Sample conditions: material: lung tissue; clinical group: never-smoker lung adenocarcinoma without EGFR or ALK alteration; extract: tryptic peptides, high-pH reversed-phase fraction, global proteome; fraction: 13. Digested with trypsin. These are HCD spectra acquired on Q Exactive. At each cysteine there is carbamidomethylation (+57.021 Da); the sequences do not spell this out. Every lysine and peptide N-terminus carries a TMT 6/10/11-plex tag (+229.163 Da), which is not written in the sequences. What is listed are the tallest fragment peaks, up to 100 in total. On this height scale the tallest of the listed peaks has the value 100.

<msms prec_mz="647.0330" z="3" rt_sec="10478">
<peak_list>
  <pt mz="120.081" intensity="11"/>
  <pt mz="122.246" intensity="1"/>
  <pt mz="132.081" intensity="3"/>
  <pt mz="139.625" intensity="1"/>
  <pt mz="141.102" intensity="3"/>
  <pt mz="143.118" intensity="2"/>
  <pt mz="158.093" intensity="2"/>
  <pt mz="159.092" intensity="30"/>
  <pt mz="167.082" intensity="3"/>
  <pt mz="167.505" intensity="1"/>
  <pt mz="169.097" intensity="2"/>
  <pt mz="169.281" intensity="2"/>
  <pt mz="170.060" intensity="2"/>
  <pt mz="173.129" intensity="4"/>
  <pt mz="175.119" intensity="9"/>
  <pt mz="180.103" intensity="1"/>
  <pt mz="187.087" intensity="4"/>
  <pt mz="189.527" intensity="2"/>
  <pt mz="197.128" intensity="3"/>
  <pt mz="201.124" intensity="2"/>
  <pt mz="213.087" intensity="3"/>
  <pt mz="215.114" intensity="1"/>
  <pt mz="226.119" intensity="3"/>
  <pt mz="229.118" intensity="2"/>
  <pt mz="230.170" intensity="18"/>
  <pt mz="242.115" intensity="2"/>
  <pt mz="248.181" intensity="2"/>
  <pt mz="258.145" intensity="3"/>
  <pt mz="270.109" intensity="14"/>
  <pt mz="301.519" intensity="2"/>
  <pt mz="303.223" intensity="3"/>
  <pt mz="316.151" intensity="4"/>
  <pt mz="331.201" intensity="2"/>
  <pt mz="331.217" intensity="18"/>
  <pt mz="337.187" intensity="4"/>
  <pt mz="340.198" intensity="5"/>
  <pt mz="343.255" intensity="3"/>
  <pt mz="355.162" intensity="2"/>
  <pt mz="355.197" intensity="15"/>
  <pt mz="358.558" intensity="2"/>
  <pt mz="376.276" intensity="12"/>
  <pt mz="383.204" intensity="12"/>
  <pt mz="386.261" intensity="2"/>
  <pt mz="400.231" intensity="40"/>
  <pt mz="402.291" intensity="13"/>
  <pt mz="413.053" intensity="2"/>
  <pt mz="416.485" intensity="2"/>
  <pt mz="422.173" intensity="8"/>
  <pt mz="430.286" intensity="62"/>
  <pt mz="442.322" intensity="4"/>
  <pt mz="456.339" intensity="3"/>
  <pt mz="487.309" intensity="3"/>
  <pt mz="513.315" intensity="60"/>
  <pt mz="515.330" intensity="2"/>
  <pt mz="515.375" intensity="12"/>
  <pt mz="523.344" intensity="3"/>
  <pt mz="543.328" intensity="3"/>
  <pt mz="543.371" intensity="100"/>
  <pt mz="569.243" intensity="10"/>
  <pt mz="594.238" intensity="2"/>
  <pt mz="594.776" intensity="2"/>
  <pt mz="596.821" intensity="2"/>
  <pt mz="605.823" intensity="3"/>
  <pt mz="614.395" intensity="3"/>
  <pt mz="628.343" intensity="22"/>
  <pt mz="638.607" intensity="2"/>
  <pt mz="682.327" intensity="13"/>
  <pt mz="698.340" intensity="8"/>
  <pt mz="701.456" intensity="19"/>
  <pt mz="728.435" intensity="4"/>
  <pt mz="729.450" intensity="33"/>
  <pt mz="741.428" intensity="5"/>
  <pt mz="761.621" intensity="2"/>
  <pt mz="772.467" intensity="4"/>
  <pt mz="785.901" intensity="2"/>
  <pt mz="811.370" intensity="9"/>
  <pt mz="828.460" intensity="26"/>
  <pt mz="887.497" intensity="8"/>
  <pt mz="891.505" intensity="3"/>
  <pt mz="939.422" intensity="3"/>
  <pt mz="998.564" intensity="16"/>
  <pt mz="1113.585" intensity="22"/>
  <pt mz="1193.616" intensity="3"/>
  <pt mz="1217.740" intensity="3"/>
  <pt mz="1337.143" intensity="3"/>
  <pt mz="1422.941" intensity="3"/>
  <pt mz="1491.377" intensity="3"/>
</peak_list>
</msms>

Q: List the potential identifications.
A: TVLWPN[Deamidated]GLSLDIPAGR
Assignment confidence: 98%

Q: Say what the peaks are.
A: internal PA-CO (141.102); y1-NH3 (158.093); immonium W (159.092); internal PA (169.097); internal LS-CO (173.129); y1 (175.119); internal LS (201.124); internal PN[Deamidated] (213.087); y2-NH3 (215.114); internal PAG (226.119); internal LD (229.118); cleaved tag (230.170); internal GLS (258.145); internal PN[Deamidated]G (270.109); a1 (303.223); internal SLD (316.151); b1 (331.217); y4-NH3 (383.204); y4 (400.231); a2 (402.291); b2 (430.286); y5 (513.315); a3 (515.375); b3 (543.371); y12-H2O^2 (596.821); y12^2 (605.823); y6 (628.343); a4 (701.456); b4 (729.450); y7 (741.428); y8 (828.460); b7 (998.564); y11 (1113.585); y12-NH3 (1193.616)

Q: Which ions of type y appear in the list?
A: y1, y4, y5, y6, y7, y8, y11 and y12.